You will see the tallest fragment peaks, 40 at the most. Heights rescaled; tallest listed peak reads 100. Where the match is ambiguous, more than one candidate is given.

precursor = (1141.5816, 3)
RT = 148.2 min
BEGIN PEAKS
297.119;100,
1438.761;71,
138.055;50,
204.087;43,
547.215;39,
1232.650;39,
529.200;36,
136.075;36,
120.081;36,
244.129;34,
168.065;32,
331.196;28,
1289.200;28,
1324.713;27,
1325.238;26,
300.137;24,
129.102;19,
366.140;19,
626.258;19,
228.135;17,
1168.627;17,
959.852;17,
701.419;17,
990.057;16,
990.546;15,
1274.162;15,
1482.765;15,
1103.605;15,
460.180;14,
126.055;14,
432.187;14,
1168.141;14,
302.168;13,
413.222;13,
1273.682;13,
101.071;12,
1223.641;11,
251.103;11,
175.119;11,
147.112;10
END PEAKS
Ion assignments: 101.071 -> Q immonium; 129.102 -> y1-H2O; 136.075 -> Y immonium; 147.112 -> y1; 228.135 -> int(QV); 244.129 -> int(DK); 251.103 -> int(YS); 297.119 -> b3; 300.137 -> int(PMA); 331.196 -> y3; 413.222 -> int(PMAI); 432.187 -> a4; 460.180 -> b4; 529.200 -> b5-H2O; 547.215 -> b5; 626.258 -> b6-H2O; 701.419 -> y6; 990.057 -> y18(2+); 1103.605 -> y20(2+); 1168.141 -> y21(2+); 1223.641 -> y22-H2O(2+); 1232.650 -> y22(2+); 1289.200 -> y23(2+); 1324.713 -> y24(2+); 1438.761 -> y26(2+)
Matches: {"[-17.0265]-QGQYSPMAIEEQVAVIYAGVRGYLDKLEPSK": "probable"}
Modified residues: cyclisation to pyroglutamate on the N-terminus
Molecular formula: C154H240N38O48S
Precursor mass error: +0.1 ppm
Share of listed intensity explained: 66%
Bonds covered: 12 of 30
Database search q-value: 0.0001
Taxon: Mus musculus
Measured neutral mass: 3421.723 Da
Residues the ladder does not order: Q1-Q3, P6-M7, Q12-V13, A14-D25, K26-E28, P29-S30

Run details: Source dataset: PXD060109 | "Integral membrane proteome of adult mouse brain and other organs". Sample source (organism): Mus musculus. Sample details: genotype: wild type; material: lung; extract: integral membrane fraction (carbonate-extracted); time: adult. Protein cleavage by trypsin.